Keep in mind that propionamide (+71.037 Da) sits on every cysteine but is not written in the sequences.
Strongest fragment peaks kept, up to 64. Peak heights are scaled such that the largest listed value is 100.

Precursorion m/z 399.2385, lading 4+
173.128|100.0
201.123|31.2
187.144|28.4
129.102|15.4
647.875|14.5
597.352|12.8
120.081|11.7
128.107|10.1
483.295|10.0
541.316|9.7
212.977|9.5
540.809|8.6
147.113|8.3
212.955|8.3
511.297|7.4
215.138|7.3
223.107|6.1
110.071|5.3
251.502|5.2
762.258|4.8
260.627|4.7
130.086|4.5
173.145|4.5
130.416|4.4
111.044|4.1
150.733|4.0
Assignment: SIVTLDGGKLVHVQK
Estimated probability: 99%
Molecular formula: C71H124N20O21
Monoisotopic mass: 1592.9250 Da
Precursor mass error: -0.1 ppm
Share of listed intensity explained: 77%
Precursor neutral mass: 1592.925 Da
Peak annotations: 173.128 [a2] | 201.123 [b2] | 187.144 [TL-CO internal] | 129.102 [y1-H2O] | 647.875 [y12^2+] | 597.352 [y11^2+] | 483.295 [y9^2+] | 541.316 [y10^2+ isotope] | 540.809 [y10^2+] | 147.113 [y1] | 511.297 [y4] | 215.138 [TL internal] | 110.071 [immonium H] | 130.086 [y1-NH3]

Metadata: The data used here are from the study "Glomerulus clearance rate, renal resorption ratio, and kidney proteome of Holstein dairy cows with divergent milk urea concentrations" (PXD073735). The origin of the sample is Bos taurus. Conditions of this sample: strain: German Holstein; material: kidney cortex and medulla; medium: total mixed ration, 15% crude protein. Proteins were subjected to digestion with trypsin. Measurements were performed with Q Exactive HF as the instrument.